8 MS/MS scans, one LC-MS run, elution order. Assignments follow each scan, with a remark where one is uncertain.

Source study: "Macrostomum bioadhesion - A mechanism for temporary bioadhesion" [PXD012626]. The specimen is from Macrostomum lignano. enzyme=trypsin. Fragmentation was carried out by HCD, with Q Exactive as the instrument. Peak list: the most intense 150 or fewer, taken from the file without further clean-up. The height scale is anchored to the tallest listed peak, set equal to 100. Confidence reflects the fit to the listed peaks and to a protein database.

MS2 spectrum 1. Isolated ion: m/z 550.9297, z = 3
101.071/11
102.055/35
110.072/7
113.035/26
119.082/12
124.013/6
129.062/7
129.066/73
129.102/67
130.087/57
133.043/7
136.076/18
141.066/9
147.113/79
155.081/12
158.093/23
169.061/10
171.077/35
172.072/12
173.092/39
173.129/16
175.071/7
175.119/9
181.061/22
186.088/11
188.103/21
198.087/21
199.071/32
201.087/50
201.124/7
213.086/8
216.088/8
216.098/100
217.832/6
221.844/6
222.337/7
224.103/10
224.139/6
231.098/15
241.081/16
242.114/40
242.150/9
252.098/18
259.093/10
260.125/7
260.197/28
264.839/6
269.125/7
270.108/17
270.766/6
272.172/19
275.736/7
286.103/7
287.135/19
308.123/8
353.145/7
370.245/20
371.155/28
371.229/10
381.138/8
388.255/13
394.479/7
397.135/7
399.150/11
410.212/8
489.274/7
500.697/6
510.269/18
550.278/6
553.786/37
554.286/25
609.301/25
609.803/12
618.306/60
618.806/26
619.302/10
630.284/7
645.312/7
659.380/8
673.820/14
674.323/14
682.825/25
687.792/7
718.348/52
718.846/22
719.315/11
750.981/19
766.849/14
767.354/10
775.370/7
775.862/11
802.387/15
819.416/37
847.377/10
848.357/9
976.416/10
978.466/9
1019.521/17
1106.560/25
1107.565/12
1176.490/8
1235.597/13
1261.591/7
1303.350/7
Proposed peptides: {"TNAEESSIC(cam)RDQLK": "firm"}
Calculated mass: 1649.7679 Da; Bonds covered: 11 of 13; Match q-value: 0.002; Termini: one end was not made by the enzyme; Order taken from the database: S7-I8, R10-D11
What each peak is: {"101.071": "imm Q", "102.055": "imm E", "129.102": "y1-H2O", "130.087": "y1-NH3", "133.043": "imm C(cam)", "147.113": "y1", "158.093": "int(NA-CO)", "173.092": "int(AE-CO)", "173.129": "int(SI-CO)", "175.071": "int(SS)", "186.088": "int(NA)", "188.103": "a2", "198.087": "b2-H2O", "199.071": "b2-NH3", "201.087": "int(AE)", "201.124": "int(SI)", "216.098": "b2", "231.098": "int(EE-CO)", "241.081": "int(EE-H2O)", "242.150": "int(QL)", "259.093": "int(EE)", "260.197": "y2", "269.125": "b3-H2O", "270.108": "b3-NH3", "287.135": "b3", "370.245": "y3-H2O", "371.229": "y3-NH3", "388.255": "y3", "399.150": "b4-NH3", "410.212": "y6++", "510.269": "y8++", "553.786": "y9++", "554.286": "y9++ isotope", "609.301": "y10-H2O++", "609.803": "y10-H2O++ isotope", "618.306": "y10++", "618.806": "y10++ isotope", "619.302": "y10++ 2nd isotope", "659.380": "y5", "673.820": "y11-H2O++", "674.323": "y11-NH3++", "682.825": "y11++", "687.792": "b12-NH3++", "718.348": "y12++", "718.846": "y12++ isotope", "766.849": "y13-NH3++", "767.354": "y13-NH3++ isotope", "775.370": "y13++", "802.387": "y6-NH3", "819.416": "y6", "1019.521": "y8", "1106.560": "y9", "1107.565": "y9 isotope", "1235.597": "y10"}

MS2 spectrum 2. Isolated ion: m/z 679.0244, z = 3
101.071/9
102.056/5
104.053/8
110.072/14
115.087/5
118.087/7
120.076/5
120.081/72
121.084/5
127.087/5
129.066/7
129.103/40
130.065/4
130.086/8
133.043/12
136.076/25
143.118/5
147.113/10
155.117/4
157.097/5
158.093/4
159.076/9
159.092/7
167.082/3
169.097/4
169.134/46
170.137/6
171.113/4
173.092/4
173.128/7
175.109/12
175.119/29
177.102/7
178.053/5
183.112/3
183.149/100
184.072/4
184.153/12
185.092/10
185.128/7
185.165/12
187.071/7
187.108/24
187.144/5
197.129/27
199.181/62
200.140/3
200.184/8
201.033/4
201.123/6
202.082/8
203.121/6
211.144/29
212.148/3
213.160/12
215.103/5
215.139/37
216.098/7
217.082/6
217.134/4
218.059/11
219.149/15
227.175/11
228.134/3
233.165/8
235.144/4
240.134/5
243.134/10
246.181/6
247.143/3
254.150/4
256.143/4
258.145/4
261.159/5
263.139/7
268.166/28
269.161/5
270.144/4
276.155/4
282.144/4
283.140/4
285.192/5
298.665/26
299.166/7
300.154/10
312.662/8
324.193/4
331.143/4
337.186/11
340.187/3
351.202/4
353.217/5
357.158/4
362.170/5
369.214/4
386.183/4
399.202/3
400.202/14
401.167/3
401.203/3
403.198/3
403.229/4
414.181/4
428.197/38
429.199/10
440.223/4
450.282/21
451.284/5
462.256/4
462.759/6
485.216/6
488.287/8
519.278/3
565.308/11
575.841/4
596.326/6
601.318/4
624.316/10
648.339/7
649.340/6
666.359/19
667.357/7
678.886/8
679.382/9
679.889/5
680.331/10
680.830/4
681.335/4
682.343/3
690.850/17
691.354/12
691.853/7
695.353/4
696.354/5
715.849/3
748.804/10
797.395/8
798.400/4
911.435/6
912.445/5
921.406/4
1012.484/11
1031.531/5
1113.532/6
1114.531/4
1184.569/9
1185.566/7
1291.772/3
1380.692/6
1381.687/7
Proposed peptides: {"LIPIGC(cam)PVATTNMTDFKR with an M+1 precursor": "firm"}
Calculated mass: 2033.0438 Da; Bonds covered: 11 of 17; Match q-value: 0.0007; Order taken from the database: P3-C6, P7-V8, F16-K17
What each peak is: {"104.053": "imm M", "120.081": "imm F", "121.084": "imm F isotope", "133.043": "imm C(cam)", "158.093": "y1-NH3", "175.119": "y1", "199.181": "a2", "200.184": "a2 isotope", "217.134": "y3-NH3++", "227.175": "b2", "268.166": "int(PIG)", "331.143": "int(IGC(cam))", "357.158": "int(C(cam)PV)", "369.214": "int(PVAT)", "399.202": "y6++", "414.181": "int(GC(cam)PV)", "428.197": "int(PIGC(cam))", "429.199": "int(PIGC(cam)) isotope", "450.282": "y3", "451.284": "y3 isotope", "565.308": "y4", "624.316": "int(PIGC(cam)PV)", "648.339": "y5-H2O", "649.340": "y5-H2O isotope", "666.359": "y5", "667.357": "y5 isotope", "690.850": "y12++", "691.354": "y12++ isotope", "691.853": "y12++ 2nd isotope", "797.395": "y6", "798.400": "y6 isotope", "911.435": "y7", "912.445": "y7 isotope", "1012.484": "y8", "1113.532": "y9", "1114.531": "y9 isotope", "1184.569": "y10", "1185.566": "y10 isotope", "1380.692": "y12", "1381.687": "y12 isotope"}

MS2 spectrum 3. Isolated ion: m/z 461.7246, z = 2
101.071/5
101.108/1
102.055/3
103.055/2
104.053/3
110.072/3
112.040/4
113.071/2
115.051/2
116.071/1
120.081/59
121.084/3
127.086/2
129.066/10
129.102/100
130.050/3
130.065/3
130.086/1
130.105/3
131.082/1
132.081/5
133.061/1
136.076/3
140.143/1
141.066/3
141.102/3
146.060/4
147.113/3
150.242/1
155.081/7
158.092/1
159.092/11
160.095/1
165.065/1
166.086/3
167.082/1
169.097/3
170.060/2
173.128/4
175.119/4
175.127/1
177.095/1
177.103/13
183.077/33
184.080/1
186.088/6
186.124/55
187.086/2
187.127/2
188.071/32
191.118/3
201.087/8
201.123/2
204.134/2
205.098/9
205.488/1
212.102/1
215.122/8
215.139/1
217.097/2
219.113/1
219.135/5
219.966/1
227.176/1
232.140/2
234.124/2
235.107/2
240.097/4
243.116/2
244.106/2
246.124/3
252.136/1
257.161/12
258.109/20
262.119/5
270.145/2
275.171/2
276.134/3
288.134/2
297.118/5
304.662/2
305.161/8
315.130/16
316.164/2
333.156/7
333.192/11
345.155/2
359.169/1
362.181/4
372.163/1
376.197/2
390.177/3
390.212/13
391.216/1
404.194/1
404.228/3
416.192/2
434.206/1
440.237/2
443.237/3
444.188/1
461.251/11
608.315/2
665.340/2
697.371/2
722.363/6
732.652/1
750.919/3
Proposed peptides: {"EAGGYRGGR": "good"}
Calculated mass: 921.4417 Da; Bonds covered: 5 of 8; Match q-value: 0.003; Termini: one end was not made by the enzyme; Order taken from the database: E1-A2, Y5-G7
What each peak is: {"102.055": "a1", "136.076": "imm Y", "158.092": "y1-NH3", "175.119": "y1", "183.077": "b2-H2O", "184.080": "b2-H2O isotope", "201.087": "b2", "232.140": "y2", "240.097": "b3-H2O", "258.109": "b3", "297.118": "b4-H2O", "304.662": "y5++", "315.130": "b4", "608.315": "y5", "665.340": "y6", "722.363": "y7"}

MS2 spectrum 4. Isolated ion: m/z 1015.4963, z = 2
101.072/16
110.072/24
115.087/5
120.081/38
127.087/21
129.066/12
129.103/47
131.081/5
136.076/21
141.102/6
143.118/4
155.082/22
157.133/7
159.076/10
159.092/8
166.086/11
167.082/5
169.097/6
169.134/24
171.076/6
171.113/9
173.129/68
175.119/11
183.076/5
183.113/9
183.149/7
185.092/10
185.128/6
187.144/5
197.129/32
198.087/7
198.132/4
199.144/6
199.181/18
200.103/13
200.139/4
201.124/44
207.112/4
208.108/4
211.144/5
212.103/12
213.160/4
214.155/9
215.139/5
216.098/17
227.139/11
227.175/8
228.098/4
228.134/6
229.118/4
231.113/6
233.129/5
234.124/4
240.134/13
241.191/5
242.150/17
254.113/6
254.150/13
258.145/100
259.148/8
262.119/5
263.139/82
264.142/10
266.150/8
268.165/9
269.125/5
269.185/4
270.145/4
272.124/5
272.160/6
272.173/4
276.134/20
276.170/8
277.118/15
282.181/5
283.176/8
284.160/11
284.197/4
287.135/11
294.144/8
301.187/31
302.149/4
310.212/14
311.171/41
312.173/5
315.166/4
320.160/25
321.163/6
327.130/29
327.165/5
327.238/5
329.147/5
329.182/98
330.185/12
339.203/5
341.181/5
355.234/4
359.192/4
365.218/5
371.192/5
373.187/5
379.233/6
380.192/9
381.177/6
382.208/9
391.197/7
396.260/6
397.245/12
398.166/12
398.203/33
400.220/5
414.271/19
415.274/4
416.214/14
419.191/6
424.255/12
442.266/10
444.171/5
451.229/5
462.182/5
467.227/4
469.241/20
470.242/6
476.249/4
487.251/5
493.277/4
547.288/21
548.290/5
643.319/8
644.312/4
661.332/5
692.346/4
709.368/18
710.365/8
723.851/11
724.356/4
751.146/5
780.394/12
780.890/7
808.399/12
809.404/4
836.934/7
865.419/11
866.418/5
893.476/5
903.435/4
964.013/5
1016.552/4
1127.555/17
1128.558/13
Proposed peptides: {"SLGAISASTDPSSFKNFGPF": "good"}
Calculated mass: 2028.9793 Da; Bonds covered: 10 of 19; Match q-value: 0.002; Termini: one end was not made by the enzyme; Order taken from the database: S1-L2, S6-D10, P11-F14, K15-N16
What each peak is: {"120.081": "imm F", "166.086": "y1", "173.129": "a2", "183.113": "b2-H2O", "201.124": "b2", "240.134": "b3-H2O", "242.150": "int(LGA)", "254.113": "int(PSS-H2O)", "254.150": "int(AIS-H2O)", "258.145": "b3", "259.148": "b3 isotope", "263.139": "y2", "264.142": "y2 isotope", "272.124": "int(PSS)", "272.160": "int(AIS)", "301.187": "a4", "302.149": "y3-H2O", "311.171": "b4-H2O", "312.173": "b4-H2O isotope", "320.160": "y3", "321.163": "y3 isotope", "329.182": "b4", "330.185": "b4 isotope", "355.234": "int(LGAI)", "359.192": "int(ISAS)", "414.271": "a5", "415.274": "a5 isotope", "419.191": "int(PSSF)", "424.255": "b5-H2O", "442.266": "b5", "467.227": "y4", "547.288": "int(PSSFK)", "548.290": "int(PSSFK) isotope", "661.332": "int(PSSFKN)", "692.346": "y6-NH3", "709.368": "y6", "903.435": "b10", "1127.555": "y10", "1128.558": "y10 isotope"}

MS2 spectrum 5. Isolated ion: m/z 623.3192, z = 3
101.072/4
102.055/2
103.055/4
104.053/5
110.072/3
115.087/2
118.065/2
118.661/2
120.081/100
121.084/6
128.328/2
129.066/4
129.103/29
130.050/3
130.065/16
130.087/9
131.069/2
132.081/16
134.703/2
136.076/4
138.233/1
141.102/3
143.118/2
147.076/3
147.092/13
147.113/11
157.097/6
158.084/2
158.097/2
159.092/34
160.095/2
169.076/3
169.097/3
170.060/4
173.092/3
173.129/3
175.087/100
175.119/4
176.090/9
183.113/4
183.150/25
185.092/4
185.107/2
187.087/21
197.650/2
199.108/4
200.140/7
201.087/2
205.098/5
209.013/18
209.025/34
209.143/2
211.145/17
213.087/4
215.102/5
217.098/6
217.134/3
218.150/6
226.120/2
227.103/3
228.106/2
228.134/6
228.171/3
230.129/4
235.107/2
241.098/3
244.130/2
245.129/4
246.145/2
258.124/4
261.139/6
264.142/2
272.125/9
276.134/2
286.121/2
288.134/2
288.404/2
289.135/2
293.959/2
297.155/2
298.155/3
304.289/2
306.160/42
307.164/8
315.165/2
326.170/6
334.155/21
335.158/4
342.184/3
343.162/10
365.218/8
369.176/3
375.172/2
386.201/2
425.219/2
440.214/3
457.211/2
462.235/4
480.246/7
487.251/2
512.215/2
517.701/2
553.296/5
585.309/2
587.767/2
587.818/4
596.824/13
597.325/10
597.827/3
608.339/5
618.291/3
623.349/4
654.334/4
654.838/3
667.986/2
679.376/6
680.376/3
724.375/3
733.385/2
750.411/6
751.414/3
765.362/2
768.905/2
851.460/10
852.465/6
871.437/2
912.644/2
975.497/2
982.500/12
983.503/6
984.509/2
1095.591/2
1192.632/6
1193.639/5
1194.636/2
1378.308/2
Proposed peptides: {"FWAGVDPLMTAAKDFAK": "firm"}
Calculated mass: 1866.9338 Da; Bonds covered: 13 of 16; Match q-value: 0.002; Termini: one end was not made by the enzyme; Order taken from the database: F1-W2, A3-V5
What each peak is: {"104.053": "imm M", "120.081": "imm F", "121.084": "imm F isotope", "129.103": "y1-H2O", "130.087": "y1-NH3", "147.113": "y1", "159.092": "imm W", "160.095": "imm W isotope", "183.113": "y3++", "200.140": "y2-H2O", "218.150": "y2", "226.120": "int(TAA-H2O)", "228.134": "int(AGV)", "244.130": "int(TAA)", "272.125": "int(GVD)", "306.160": "a2", "307.164": "a2 isotope", "315.165": "int(AKD)", "326.170": "int(DPL)", "334.155": "b2", "335.158": "b2 isotope", "342.184": "int(PLM)", "343.162": "int(AGVD)", "365.218": "y3", "369.176": "int(GVDP)", "375.172": "int(MTAA)", "386.201": "int(AAKD)", "457.211": "int(DPLM)", "462.235": "y4-H2O", "480.246": "y4", "585.309": "int(PLMTAA)", "587.818": "y11-H2O++", "596.824": "y11++", "597.325": "y11++ isotope", "597.827": "y11++ 2nd isotope", "608.339": "y5", "654.334": "y12++", "654.838": "y12++ isotope", "679.376": "y6", "680.376": "y6 isotope", "733.385": "y7-NH3", "750.411": "y7", "751.414": "y7 isotope", "851.460": "y8", "852.465": "y8 isotope", "982.500": "y9", "983.503": "y9 isotope", "984.509": "y9 2nd isotope", "1095.591": "y10", "1192.632": "y11", "1193.639": "y11 isotope", "1194.636": "y11 2nd isotope"}

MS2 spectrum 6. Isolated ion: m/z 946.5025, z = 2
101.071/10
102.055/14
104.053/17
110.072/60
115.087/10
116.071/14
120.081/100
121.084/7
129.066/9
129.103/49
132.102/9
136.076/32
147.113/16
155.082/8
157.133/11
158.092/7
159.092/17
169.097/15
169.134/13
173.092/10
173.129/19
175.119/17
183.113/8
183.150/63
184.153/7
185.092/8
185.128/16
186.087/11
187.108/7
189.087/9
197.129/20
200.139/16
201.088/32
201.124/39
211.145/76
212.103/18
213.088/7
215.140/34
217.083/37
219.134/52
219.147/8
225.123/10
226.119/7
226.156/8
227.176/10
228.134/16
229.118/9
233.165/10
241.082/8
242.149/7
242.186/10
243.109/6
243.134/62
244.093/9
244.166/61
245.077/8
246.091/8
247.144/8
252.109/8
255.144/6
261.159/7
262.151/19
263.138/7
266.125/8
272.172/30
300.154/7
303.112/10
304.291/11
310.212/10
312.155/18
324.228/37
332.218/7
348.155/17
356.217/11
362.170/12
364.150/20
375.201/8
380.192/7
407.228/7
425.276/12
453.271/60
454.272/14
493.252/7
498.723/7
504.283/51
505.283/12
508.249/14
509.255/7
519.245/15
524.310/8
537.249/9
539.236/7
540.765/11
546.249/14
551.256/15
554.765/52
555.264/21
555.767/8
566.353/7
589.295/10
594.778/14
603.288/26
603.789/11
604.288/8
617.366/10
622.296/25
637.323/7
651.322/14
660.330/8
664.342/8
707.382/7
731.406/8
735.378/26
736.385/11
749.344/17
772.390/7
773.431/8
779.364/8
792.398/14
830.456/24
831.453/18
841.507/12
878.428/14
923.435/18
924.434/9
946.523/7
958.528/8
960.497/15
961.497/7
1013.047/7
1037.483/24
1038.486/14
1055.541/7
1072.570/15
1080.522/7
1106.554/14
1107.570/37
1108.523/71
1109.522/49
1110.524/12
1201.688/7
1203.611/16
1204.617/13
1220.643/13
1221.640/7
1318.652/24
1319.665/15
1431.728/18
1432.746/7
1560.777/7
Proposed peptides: {"AEFIN(deam)IMNNLNLPYPK": "tentative", "AEFINIMNNLNLPYPK with an M+1 precursor": "speculative"}
What each peak is for the first candidate: {"102.055": "imm E", "104.053": "imm M", "120.081": "imm F", "121.084": "imm F isotope", "129.103": "y1-H2O", "136.076": "imm Y", "147.113": "y1", "173.092": "a2", "201.088": "b2", "226.156": "y2-H2O", "244.166": "y2", "348.155": "b3", "407.228": "y3", "504.283": "y4", "505.283": "y4 isotope", "617.366": "y5", "731.406": "y6", "958.528": "y8", "1055.541": "y9-NH3", "1072.570": "y9", "1203.611": "y10", "1204.617": "y10 isotope", "1431.728": "y12"}

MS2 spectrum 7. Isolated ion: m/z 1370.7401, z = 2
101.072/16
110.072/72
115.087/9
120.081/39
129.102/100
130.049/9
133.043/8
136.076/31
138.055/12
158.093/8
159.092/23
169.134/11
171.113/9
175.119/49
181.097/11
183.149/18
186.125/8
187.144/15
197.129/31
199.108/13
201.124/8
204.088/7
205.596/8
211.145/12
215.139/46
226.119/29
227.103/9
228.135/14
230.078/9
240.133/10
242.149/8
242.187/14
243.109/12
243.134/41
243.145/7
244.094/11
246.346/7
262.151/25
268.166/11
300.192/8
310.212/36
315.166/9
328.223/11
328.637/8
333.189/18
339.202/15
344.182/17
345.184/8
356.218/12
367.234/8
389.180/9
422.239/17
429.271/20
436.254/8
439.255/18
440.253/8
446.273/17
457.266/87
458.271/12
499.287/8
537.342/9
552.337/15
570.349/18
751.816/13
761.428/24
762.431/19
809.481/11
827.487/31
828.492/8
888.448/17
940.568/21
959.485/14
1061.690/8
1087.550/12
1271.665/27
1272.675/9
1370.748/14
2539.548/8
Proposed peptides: {"LTLEIKELQGDIDALQAANQELASR with an M+1 precursor": "good"}
Calculated mass: 2738.4450 Da; Bonds covered: 14 of 24; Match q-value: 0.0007; Order taken from the database: L1-T2, K6-E7, Q9-D13, A14-L15, A18-E21
What each peak is: {"101.072": "imm Q", "158.093": "y1-NH3", "175.119": "y1", "187.144": "a2", "197.129": "b2-H2O", "215.139": "b2", "262.151": "y2", "310.212": "b3-H2O", "328.223": "b3", "333.189": "y3", "344.182": "int(TLE)", "345.184": "int(TLE) isotope", "356.218": "int(LEI)", "429.271": "a4", "439.255": "b4-H2O", "446.273": "y4", "457.266": "b4", "458.271": "b4 isotope", "499.287": "int(KELQ)", "552.337": "b5-H2O", "570.349": "b5", "809.481": "b7-H2O", "827.487": "b7", "828.492": "b7 isotope", "888.448": "y8", "940.568": "b8", "959.485": "y9", "1087.550": "y10", "1271.665": "y12", "1272.675": "y12 isotope"}

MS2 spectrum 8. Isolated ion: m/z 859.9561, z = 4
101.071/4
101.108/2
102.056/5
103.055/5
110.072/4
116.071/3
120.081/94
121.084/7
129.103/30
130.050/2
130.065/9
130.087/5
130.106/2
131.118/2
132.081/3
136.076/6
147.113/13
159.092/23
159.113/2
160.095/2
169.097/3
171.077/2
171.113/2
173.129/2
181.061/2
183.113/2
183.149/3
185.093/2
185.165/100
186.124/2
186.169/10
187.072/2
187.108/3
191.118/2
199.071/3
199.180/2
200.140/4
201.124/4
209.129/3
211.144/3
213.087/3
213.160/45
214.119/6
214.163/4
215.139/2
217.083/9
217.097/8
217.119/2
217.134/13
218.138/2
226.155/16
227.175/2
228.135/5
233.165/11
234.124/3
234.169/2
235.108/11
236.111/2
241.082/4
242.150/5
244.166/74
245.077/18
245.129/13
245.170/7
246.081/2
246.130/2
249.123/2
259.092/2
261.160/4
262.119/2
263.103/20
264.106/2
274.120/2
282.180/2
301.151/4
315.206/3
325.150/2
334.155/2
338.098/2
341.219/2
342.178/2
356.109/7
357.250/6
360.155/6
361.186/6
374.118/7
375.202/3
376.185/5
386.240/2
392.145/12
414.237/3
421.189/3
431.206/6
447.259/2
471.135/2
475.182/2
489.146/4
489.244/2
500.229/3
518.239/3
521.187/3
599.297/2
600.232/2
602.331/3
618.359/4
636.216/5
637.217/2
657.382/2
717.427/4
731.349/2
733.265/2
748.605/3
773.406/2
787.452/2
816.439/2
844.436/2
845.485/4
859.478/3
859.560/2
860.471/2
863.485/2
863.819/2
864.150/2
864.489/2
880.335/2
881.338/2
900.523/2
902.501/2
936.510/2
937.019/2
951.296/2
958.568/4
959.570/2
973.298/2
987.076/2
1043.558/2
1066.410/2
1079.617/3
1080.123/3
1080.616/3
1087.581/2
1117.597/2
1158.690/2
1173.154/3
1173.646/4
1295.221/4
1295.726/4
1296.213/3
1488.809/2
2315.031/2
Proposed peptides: {"VLFDEEDPFWSVNIKKGC(cam)LSLLQVNFIPK with an M+1 precursor": "good", "VLFDEEDPFWSVN(deam)IKKGC(cam)LSLLQVNFIPK": "speculative"}
Calculated mass: 3434.7948 Da; Bonds covered: 12 of 28; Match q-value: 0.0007; Order taken from the database: V1-L2, F3-D7, P8-W10, S11-K16, G17-L19, S20-L21, N25-F26
What each peak is for the first candidate: {"101.071": "imm Q", "101.108": "imm K", "102.056": "imm E", "120.081": "imm F", "121.084": "imm F isotope", "129.103": "y1-H2O", "130.087": "y1-NH3", "147.113": "y1", "159.092": "imm W", "159.113": "int(SV-CO)", "160.095": "imm W isotope", "169.097": "int(SV-H2O)", "173.129": "int(LS-CO)", "183.113": "int(LS-H2O)", "183.149": "int(IP-CO)", "185.093": "int(DP-CO)", "185.165": "a2", "186.124": "int(KG)", "186.169": "a2 isotope", "187.108": "int(SV)", "199.180": "int(LL-CO)", "200.140": "int(NI-CO)", "201.124": "int(LS)", "211.144": "int(IP)", "213.087": "int(DP)", "213.160": "b2", "214.119": "int(VN)", "214.163": "b2 isotope", "217.083": "int(DE-CO)", "217.134": "int(PF-CO)", "218.138": "int(PF-CO) isotope", "226.155": "y2-H2O", "227.175": "int(LL)", "228.135": "int(NI)", "233.165": "int(LF-CO)", "234.124": "int(NF-CO)", "234.169": "int(LF-CO) isotope", "235.108": "int(FD-CO)", "236.111": "int(FD-CO) isotope", "241.082": "int(EE-H2O)", "242.150": "int(LQ)", "244.166": "y2", "245.077": "int(DE)", "245.129": "int(PF)", "245.170": "y2 isotope", "246.081": "int(DE) isotope", "246.130": "int(PF) isotope", "259.092": "int(EE)", "261.160": "int(LF)", "262.119": "int(NF)", "263.103": "int(FD)", "264.106": "int(FD) isotope", "274.120": "int(WS)", "301.151": "int(SVN)", "334.155": "int(FW)", "341.219": "int(LQV)", "342.178": "int(QVN)", "356.109": "int(DEE-H2O)", "357.250": "y3", "360.155": "int(DPF)", "361.186": "int(VNF)", "374.118": "int(DEE)", "375.202": "int(NFI)", "376.185": "int(LFD)", "392.145": "int(FDE)", "421.189": "int(FWS)", "431.206": "int(PFW)", "489.146": "int(DEED)", "489.244": "int(QVNF)", "518.239": "int(PFWS)", "521.187": "int(FDEE)", "618.359": "y5", "717.427": "y6", "731.349": "int(PFWSVN)", "845.485": "y7", "863.485": "y22+++", "863.819": "y22+++ isotope", "864.150": "y22+++ 2nd isotope", "864.489": "y22+++ 3rd isotope", "958.568": "y8", "959.570": "y8 isotope", "1079.617": "y19++", "1080.123": "y19++ isotope", "1080.616": "y19++ 2nd isotope", "1158.690": "y10", "1488.809": "y13"}